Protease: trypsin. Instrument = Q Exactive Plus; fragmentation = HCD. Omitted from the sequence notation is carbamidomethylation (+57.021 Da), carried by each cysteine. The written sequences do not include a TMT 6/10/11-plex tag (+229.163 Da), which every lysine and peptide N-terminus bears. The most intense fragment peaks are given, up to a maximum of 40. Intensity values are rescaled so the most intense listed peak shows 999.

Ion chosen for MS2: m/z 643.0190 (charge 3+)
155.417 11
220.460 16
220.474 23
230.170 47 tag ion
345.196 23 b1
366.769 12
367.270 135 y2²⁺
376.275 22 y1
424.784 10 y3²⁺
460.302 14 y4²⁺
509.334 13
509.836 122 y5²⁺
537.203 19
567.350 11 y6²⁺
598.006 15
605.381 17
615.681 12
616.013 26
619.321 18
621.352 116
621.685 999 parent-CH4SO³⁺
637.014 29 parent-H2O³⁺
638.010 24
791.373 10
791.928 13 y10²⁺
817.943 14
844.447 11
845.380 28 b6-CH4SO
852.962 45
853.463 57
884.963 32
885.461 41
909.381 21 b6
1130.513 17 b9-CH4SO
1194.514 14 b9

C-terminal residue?
That is lysine (K).

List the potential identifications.
DSTNM(+15.99)DVADKK [near certain]

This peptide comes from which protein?
DUF3089 domain-containing protein (E8L03_10745, A0ABX6NFK3), residues 39 to 49 (other genes whose proteins hold it: 1).

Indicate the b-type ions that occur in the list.
b1, b6 and b9.

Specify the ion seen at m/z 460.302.
The peak at m/z 460.302 is y4²⁺: the last 4 residues (ADKK), charge 2+.

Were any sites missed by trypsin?
Missed after K10; count 1.